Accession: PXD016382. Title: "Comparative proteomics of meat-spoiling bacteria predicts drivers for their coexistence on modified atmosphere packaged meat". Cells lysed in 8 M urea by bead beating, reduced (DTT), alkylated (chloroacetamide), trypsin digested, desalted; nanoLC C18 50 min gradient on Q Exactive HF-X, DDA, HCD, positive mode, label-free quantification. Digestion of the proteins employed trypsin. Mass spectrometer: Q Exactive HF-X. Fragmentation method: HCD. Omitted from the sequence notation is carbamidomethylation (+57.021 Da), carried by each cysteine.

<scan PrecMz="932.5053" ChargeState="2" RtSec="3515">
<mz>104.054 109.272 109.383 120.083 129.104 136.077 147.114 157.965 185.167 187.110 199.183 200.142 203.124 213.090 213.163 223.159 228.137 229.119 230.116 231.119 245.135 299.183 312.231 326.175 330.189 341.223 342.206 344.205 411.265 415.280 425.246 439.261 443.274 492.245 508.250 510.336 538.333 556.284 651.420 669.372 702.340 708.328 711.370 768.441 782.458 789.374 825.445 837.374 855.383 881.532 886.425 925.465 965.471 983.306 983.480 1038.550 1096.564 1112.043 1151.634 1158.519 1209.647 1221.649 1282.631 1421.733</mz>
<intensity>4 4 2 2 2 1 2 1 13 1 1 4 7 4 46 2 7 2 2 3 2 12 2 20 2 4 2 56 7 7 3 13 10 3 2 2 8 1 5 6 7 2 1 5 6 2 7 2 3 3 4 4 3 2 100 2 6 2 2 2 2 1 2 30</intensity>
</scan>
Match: VIMVPDLIPPSPEAEEK
Probability: 99%
Could also be: none close
Mods: none
Formula: C84H138N18O27S
Bond coverage: 10 of 16
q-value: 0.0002
Protein match: HAD family phosphatase (RAK27_16300, A0AAW9K307)
Taxon: Carnobacterium maltaromaticum
Order taken from the database: V1-I2, P5-D6, P12-E16
Marked peaks: y9 983.48; b3 344.21; b2 213.16; y13 1421.73; internal-PDL 326.18; internal-PDLI 439.26; a2 185.17; b4 443.27; a4 415.28; internal-MV-CO 203.12; y6 702.34; y10 1096.56; b7 768.44; internal-PD 213.09; y8 886.43; Imm-M 104.05; y9-H2O 965.47; internal-MV 231.12; internal-VPDL 425.25; y9 2+ 492.25; b8 881.53; y7 789.37; y11 1209.65; internal-DLI 342.21; internal-IM 245.14; internal-PPSPE 508.25; y1 147.11; y1-H2O 129.10; internal-DL 229.12; y13 2+ 711.37